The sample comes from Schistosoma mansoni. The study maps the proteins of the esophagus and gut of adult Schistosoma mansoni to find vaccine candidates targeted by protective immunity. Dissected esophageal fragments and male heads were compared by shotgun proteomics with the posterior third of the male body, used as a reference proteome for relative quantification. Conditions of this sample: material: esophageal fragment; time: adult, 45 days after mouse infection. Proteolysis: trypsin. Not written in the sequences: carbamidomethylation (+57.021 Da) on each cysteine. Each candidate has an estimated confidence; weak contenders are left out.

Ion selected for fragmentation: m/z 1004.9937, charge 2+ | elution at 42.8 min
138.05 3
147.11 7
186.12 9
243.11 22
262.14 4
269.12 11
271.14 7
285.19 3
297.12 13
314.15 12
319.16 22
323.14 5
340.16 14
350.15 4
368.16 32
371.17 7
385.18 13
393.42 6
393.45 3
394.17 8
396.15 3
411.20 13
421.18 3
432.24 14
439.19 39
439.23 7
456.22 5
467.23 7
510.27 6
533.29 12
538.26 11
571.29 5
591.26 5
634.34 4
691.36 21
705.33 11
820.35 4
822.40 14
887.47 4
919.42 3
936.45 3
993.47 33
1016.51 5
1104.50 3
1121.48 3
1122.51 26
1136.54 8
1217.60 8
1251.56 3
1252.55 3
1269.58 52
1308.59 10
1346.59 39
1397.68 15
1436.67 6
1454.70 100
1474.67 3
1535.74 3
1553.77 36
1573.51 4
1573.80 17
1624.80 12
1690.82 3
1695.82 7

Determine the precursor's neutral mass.
(m/z − 1.00728) × 2 = 2007.973 Da.

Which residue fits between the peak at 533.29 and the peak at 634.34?
The difference is 101.05, which corresponds to threonine (T), residue mass 101.05.

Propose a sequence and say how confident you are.
ANGAAAVGKFEGNMGTTLGDK (prob. 98%)

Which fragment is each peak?
y1 at 147.11 | internal-GK at 186.12 | b3 at 243.11 | y2 at 262.14 | internal-GAAA at 271.14 | internal-VGK at 285.19 | b4-17 at 297.12 | b4 at 314.15 | y3 at 319.16 | b5-17 at 368.16 | b5 at 385.18 | y4 at 432.24 | b6-17 at 439.19 | b6 at 456.22 | y5 at 533.29 | b7-17 at 538.26 | y6 at 634.34 | y7 at 691.36 | y8 at 822.40 | b10 at 887.47 | y9-17 at 919.42 | y9 at 936.45 | y10 at 993.47 | b11 at 1016.51 | y11-18 at 1104.50 | y11 at 1122.51 | y12-18 at 1251.56 | y12-17 at 1252.55 | y12 at 1269.58 | y13 at 1397.68 | y14-18 at 1436.67 | y14 at 1454.70 | y15-18 at 1535.74 | y15 at 1553.77 | y16 at 1624.80 | b18 at 1690.82 | y17 at 1695.82
Looks chimeric with: DTNSTTVNLSGDFTSKPQSDVDSSGGNQR (3+, m/z 1005.46): y7 at 705.33 | y8 at 820.35 | y11 at 1121.48 | y13 at 1346.59